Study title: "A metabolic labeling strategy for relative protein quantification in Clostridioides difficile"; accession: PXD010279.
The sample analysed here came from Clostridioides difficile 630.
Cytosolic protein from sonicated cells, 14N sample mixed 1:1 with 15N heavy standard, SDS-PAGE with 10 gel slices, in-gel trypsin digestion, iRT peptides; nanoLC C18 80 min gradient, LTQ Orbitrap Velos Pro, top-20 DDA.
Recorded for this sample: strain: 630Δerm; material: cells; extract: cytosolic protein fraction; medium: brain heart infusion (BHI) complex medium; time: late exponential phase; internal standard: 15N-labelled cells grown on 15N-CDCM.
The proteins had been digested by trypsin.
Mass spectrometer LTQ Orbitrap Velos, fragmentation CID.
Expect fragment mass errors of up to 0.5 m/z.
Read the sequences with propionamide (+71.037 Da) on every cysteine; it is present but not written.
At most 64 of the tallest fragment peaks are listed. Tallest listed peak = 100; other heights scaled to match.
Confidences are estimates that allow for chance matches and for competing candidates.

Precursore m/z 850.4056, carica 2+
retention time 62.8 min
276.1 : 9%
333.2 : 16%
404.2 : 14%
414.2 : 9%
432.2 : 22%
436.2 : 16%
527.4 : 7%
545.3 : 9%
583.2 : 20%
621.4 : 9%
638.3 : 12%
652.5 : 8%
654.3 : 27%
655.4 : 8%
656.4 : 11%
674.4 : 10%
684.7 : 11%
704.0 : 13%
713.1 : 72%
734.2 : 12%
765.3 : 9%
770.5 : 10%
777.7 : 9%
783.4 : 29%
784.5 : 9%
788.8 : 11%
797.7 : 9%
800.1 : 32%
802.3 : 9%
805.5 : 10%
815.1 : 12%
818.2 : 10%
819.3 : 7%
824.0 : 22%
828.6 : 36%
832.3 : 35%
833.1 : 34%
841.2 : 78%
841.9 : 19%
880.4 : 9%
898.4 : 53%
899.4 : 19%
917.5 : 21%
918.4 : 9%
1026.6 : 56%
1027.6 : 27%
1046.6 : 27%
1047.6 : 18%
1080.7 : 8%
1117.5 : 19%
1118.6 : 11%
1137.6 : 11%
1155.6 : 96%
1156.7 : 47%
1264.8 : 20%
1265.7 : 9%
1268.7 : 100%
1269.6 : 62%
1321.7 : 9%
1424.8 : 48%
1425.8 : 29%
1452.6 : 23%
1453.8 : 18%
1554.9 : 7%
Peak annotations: 276.1 is b2, 333.2 is b3, 404.2 is a4, 414.2 is b4-H2O, 432.2 is b4, 436.2 is y4, 527.4 is b5-H2O, 545.3 is b5, 583.2 is y5, 652.5 is b12-H2O++, 654.3 is y6, 655.4 is y6 M+1, 656.4 is b6-H2O, 674.4 is b6, 704.0 is y13-H2O++, 713.1 is y13++, 765.3 is y7-H2O, 783.4 is y7, 784.5 is y7 M+1, 800.1 is y14++, 802.3 is b7, 841.2 is precursor-H2O++, 880.4 is y8-H2O, 898.4 is y8, 899.4 is y8 M+1, 917.5 is b8, 918.4 is b8 M+1, 1026.6 is y9, 1027.6 is y9 M+1, 1046.6 is b9, 1047.6 is b9 M+1, 1117.5 is b10, 1118.6 is b10 M+1, 1137.6 is y10-H2O, 1155.6 is y10, 1156.7 is y10 M+1, 1264.8 is b11, 1265.7 is b11 M+1, 1268.7 is y11, 1269.6 is y11 M+1, 1321.7 is b12, 1424.8 is y13, 1425.8 is y13 M+1, 1452.6 is b13, 1453.8 is b13 M+1
Possible sequences:
1) TCGVIEKDEAFGMTK, 0.99
PTMs: only the fixed ones | Elemental formula: C72H118N18O25S2 | Precursor error: +0.6 ppm | Bonds covered: 13 of 14 | Protein match: Aldehyde-alcohol dehydrogenase (adhE1, Q184F6) | Neutral mass: 1698.797 Da